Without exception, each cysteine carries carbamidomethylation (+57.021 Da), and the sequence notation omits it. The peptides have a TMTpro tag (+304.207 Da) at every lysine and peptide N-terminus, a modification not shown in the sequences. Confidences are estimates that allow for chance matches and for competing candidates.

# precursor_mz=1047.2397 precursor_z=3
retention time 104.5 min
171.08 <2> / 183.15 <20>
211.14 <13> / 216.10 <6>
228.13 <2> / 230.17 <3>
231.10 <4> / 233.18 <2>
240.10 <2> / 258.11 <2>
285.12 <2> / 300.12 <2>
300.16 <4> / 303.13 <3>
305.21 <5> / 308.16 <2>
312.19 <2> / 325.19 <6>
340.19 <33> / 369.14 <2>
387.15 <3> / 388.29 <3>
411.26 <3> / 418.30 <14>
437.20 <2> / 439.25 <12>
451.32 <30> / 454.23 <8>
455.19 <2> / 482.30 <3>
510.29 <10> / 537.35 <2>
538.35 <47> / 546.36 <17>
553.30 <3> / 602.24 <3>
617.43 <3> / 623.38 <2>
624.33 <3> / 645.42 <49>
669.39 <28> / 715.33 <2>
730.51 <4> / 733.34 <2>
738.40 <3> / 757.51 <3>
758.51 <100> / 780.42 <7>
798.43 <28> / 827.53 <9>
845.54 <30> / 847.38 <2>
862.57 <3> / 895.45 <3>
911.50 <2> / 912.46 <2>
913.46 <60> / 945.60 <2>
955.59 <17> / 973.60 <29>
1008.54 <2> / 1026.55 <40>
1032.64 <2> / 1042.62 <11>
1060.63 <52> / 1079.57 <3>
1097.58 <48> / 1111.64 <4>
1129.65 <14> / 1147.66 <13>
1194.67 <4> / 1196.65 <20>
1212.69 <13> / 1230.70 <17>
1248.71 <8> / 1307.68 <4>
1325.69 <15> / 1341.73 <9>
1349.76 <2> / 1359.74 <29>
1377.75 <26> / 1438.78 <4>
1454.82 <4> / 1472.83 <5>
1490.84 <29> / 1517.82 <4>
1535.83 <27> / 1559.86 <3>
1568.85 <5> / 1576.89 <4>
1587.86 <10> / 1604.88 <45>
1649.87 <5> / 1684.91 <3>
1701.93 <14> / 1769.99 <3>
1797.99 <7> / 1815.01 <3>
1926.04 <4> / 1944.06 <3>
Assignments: 451.32 y1 +K, 538.35 y2 +S, 669.39 y3 +M, 798.43 y4 +E, 913.46 y5 +D, 1026.55 y6 +I, 1097.58 y7 +A, 1196.65 y8 +V, 1325.69 y9 +E, 1438.78 y10 +I, 1535.83 y11 +P, 1649.87 y12 +N, 418.30 b1 +I, 546.36 b2 +Q, 645.42 b3 +V, 758.51 b4 +I, 845.54 b5 +S, 973.60 b6 +Q, 1060.63 b7 +S, 1147.66 b8 +S, 1248.71 b9 +T, 1377.75 b10 +E, 1490.84 b11 +L, 1604.88 b12 +N, 1701.93 b13 +P, 1815.01 b14 +I, 1944.06 b15 +E, 780.42 y4-18, 895.45 y5-18, 1008.54 y6-18, 1079.57 y7-18, 1307.68 y9-18, 1517.82 y11-18, 827.53 b5-18, 955.59 b6-18, 1042.62 b7-18, 1129.65 b8-18, 1230.70 b9-18, 1359.74 b10-18, 1472.83 b11-18, 1587.86 b12-17, 1684.91 b13-17, 1797.99 b14-17, 1926.04 b15-18, 617.43 a3, 730.51 a4, 945.60 a6, 1032.64 a7, 1349.76 a10, 1576.89 a12, 183.15 internal PI-28, 211.14 internal PI, 216.10 internal SQ, 228.13 internal QV, 231.10 internal TE, 285.12 internal SQS-18, 300.16 internal EVA, 303.13 internal SQS, 325.19 internal LNP, 340.19 internal PIE, 439.25 internal PIEV, 454.23 internal ELNP, 510.29 internal PIEVA, 623.38 internal PIEVAI, 305.21 intact tag
Shortlist:
* IQVISQSSTELNPIEVAIDEMSK (99%)
Modified residues: only the fixed ones | Calculated monoisotopic mass: 3138.6979 Da | Mass error: -0.2 ppm | Bonds covered: 22 of 22 | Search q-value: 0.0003 | From protein: Dedicator of cytokinesis 10 (Dock10, A0ABK0KZN9) | Position in protein: 2031-2053 | Species: Rattus norvegicus | Precursor neutral mass: 3138.697 Da | Stretches of unproven order: none

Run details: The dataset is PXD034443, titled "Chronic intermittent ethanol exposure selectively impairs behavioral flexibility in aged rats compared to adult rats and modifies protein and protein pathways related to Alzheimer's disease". The sample was obtained from Rattus norvegicus. Sample details: material: hippocampus; time: aged (70 weeks old at start); tmt mix: ethanol gavage and water gavage rats; fraction: 2. Digestion of the proteins employed trypsin. The mass spectrometer used for acquisition was Q Exactive HF.